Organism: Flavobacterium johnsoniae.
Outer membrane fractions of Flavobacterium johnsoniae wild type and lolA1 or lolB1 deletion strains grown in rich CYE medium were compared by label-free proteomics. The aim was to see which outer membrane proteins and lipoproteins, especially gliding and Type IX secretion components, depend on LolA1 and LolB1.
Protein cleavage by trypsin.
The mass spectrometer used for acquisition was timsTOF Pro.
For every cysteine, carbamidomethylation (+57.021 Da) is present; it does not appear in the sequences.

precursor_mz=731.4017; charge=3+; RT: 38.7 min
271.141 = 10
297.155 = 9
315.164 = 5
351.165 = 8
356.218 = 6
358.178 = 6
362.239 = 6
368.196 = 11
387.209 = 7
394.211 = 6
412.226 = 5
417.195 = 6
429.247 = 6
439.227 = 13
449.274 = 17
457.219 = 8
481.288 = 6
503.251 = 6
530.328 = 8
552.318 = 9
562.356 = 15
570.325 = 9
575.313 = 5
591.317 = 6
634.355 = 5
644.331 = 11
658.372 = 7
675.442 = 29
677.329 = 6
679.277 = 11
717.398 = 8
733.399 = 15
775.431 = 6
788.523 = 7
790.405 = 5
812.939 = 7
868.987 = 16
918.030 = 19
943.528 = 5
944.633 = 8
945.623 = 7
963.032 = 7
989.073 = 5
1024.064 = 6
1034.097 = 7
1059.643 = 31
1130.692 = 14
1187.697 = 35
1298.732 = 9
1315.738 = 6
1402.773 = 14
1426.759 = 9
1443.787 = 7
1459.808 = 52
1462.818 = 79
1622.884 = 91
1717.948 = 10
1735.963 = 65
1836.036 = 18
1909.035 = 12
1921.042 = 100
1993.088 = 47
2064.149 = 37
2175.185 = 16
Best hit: GAAASVLYGSQGAN[+0.9840]GVILLSSKK
Certainty: probable, 95%
Runners-up: nothing close
Mods: deamidation on N14 | Elemental formula: C96H162N26O32 | Calculated monoisotopic mass: 2191.1848 Da | Cleavages seen: 17 of 22 | Precursor neutral mass: 2191.183 Da
Peak annotations:
b4 271.141
b5 358.178
y3 362.239
b6-H2O 439.227
y4 449.274
y10(2+) 530.328
b7-H2O 552.318
y5 562.356
b7 570.325
y13(2+) 658.372
y6 675.442
b8 733.399
y7 788.523
b9 790.405
y18(2+) 918.030
y21-NH3(2+) 1024.064
y10 1059.643
y11 1130.692
y12 1187.697
y13-NH3 1298.732
y13 1315.738
y14 1402.773
y15 1459.808
y16 1622.884
y17-H2O 1717.948
y17 1735.963
y20 1993.088
y21 2064.149